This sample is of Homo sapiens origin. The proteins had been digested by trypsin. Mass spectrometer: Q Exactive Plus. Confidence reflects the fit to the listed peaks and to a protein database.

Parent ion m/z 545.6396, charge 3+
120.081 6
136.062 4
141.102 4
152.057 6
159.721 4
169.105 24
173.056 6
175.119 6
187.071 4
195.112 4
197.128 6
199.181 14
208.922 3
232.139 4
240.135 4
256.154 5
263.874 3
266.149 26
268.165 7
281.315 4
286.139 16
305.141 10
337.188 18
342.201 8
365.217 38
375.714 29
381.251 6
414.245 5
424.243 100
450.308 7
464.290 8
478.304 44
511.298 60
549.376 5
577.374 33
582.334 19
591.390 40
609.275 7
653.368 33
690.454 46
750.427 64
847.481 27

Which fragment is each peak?
175.119	y1
232.139	y2
609.275	y5
305.141	y5++
197.128	b2
365.217	b4
464.290	b5
577.374	b6
690.454	b7
414.245	y4-H3PO4
511.298	y5-H3PO4
256.154	y5-H3PO4++
582.334	y6-H3PO4
653.368	y7-H3PO4
750.427	y8-H3PO4
375.714	y8-H3PO4++
847.481	y9-H3PO4
424.243	y9-H3PO4++
549.376	a6
195.112	int(PP)
240.135	int(PAA)
266.149	int(PPA)
268.165	int(PAV)
337.188	int(PPAA)
381.251	int(PAVI)
478.304	int(PPAVI)

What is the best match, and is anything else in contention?
VPPAVIIPPAAPLS(+79.97)GR
How sure: 0.99
Other candidates: -

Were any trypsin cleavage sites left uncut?
Zero.

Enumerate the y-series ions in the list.
y1, y2 and y5.

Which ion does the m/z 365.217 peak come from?
m/z 365.217: b4, the first 4 residues (VPPA), charge 1+.